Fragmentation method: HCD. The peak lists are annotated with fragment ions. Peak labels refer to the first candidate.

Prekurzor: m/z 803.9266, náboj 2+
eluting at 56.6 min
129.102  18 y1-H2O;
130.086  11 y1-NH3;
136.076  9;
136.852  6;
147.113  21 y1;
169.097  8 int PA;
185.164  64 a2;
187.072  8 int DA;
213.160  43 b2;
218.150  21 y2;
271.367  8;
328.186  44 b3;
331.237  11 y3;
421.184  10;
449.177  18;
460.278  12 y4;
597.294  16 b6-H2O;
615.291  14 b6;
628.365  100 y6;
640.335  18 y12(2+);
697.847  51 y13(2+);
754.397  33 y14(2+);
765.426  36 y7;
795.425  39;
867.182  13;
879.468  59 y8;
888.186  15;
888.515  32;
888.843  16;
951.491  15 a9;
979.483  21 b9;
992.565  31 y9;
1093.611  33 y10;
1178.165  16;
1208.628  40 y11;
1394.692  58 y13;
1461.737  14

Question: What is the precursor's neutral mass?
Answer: 1605.839 Da, where the mass equals 2 times (m/z − 1.00728).

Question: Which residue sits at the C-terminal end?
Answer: Lysine, written K.

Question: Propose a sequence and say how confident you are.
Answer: VLDADTINHPAQ(deam)LAK, probability 99%